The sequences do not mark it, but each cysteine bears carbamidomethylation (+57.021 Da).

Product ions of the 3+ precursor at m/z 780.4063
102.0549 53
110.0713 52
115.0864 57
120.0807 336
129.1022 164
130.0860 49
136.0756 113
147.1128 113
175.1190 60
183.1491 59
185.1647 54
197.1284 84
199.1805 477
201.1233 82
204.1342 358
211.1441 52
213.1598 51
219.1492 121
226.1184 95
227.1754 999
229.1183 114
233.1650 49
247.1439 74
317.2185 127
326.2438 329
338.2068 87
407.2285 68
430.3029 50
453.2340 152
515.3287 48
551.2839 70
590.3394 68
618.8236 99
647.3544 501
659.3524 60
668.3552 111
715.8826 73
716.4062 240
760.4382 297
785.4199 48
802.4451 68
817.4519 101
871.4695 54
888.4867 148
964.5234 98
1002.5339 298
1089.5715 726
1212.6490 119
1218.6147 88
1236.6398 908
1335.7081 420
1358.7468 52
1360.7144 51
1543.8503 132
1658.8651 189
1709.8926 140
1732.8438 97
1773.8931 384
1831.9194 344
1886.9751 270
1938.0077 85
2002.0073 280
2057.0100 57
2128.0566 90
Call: (pyro)-QLLDLDDLAFHQGGLLM(ox)ANKK
Match probability: 90%
Other possibilities: none found
Chemical formula: C104H167N27O32S
Precursor mass error: -0.9 ppm
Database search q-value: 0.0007
Order taken from the database: Q1-L3, A9-F10, H11-K20
Fragment assignments: imm H 110.0713, imm F 120.0807, y1-H2O 129.1022, y1-NH3 130.0860, y1 147.1128, a2 197.1284, b3 338.2068, b4 453.2340, y13^2 715.8826, y11 1212.6490, y14 1543.8503, y15 1658.8651, y16-CH4SO 1709.8926, y16 1773.8931, y17 1886.9751, y18-CH4SO 1938.0077, y18 2002.0073

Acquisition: Source species: Nicotiana benthamiana. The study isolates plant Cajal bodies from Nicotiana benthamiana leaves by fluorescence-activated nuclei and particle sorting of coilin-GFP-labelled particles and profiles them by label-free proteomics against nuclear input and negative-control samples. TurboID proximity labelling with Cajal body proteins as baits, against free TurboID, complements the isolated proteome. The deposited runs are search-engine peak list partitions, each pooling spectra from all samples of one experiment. Recorded for this sample: material: leaf nuclear fractions and isolated Cajal bodies; extract: fluorescence-activated sorted nuclei and particles, crosslink reversed; method: label-free, Orbitrap Exploris 480, top20 HCD; pooled peak list. Proteins were subjected to digestion with trypsin. Where isotope peaks gave a fragment's charge, it was converted to its singly charged m/z.